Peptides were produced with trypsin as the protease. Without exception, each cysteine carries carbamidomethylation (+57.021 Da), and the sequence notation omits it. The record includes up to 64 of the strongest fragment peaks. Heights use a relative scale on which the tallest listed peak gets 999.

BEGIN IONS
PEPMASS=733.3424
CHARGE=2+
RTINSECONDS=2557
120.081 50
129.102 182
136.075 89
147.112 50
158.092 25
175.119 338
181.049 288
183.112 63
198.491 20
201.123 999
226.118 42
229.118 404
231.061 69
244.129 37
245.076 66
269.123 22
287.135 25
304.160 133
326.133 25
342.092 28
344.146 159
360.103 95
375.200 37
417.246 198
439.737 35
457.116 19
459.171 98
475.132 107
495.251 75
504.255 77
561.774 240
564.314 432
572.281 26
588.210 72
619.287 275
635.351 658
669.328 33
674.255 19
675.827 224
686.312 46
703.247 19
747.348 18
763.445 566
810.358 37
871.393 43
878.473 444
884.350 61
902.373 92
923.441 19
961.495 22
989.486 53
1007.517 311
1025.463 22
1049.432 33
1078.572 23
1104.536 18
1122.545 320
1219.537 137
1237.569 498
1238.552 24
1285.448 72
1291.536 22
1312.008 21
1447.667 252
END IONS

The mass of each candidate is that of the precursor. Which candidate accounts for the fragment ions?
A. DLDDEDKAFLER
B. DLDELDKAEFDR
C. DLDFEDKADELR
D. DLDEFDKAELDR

Best fit: A
Counting the matched b and y ions gives 22 for A, 8 for B, 10 for C and 8 for D.

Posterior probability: 0.99
What each peak is: 120.081: F immonium; 158.092: y1-NH3; 175.119: y1; 201.123: a2; 229.118: b2; 231.061: internal DD; 244.129: internal DK; 245.076: internal DE; 287.135: y2-NH3; 304.160: y2; 326.133: b3-H2O; 342.092: internal DDE-H2O; 344.146: b3; 360.103: internal DDE; 417.246: y3; 439.737: y7²⁺; 459.171: b4; 475.132: internal DDED; 495.251: y8-H2O²⁺; 504.255: y8²⁺; 561.774: y9²⁺; 564.314: y4; 588.210: b5; 619.287: y10²⁺; 635.351: y5; 675.827: y11²⁺; 703.247: b6; 763.445: y6; 878.473: y7; 902.373: b8; 1007.517: y8; 1049.432: b9; 1104.536: y9-H2O; 1122.545: y9; 1237.569: y10